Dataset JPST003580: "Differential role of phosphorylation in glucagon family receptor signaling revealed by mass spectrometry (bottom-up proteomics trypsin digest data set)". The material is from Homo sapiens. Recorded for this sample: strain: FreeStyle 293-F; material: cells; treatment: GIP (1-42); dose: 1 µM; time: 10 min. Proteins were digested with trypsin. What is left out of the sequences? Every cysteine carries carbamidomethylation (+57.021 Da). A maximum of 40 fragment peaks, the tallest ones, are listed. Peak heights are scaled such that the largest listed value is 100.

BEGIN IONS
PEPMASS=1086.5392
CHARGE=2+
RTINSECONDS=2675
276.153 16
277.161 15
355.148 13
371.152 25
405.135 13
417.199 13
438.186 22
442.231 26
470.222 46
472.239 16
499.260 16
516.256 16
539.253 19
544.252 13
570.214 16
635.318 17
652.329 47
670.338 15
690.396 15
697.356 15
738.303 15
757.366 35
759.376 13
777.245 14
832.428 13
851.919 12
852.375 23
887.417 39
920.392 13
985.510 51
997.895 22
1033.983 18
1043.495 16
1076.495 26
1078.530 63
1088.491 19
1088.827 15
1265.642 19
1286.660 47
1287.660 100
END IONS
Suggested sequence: DSPAVSLSEPATQQASLDVEK, probability 75%
Precursor neutral mass: 2171.064 Da
Explained peaks: y19++ = 985.510; b7-H2O = 652.329; y12 = 1286.660; b5 = 470.222; b8 = 757.366; b4 = 371.152; b6-H2O = 539.253; y12-NH3++ = 635.318; y2 = 276.153; y4-H2O = 472.239; b7 = 670.338; y16++ = 851.919